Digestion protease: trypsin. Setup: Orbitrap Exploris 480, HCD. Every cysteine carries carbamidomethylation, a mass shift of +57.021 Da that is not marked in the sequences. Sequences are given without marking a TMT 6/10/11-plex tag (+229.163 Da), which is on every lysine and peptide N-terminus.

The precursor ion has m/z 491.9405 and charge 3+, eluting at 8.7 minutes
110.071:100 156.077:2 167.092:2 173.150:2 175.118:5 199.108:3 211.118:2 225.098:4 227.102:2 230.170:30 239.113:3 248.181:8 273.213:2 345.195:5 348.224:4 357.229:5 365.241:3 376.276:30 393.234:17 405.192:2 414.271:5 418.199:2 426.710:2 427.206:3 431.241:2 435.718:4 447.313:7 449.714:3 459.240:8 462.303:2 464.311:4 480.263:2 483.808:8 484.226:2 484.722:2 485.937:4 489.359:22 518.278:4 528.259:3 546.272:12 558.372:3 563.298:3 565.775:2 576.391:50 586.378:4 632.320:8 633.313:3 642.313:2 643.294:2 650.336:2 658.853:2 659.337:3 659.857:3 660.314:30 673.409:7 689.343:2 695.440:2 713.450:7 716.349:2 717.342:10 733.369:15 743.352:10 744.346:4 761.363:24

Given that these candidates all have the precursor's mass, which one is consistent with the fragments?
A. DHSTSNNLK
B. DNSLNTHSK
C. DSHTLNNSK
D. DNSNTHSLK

D, which is DNSNTHSLK.

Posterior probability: 99%
Annotated peaks:
y1 376.276
y2 489.359
y3 576.391
y4 713.450
y4^2 357.229
b1 345.195
b2 459.240
b3 546.272
b4 660.314
b5 761.363
b6^2 449.714
y4-H2O 695.440
y4-H2O^2 348.224
b3-H2O 528.259
b4-NH3 643.294
b5-H2O 743.352
b7-H2O^2 484.226
b7-NH3^2 484.722
a2 431.241
a3 518.278
a4 632.320
a5 733.369
p-H2O^3 485.937
int. TH-CO 211.118
int. HS 225.098
int. TH 239.113
immonium H 110.071
cleaved tag 230.170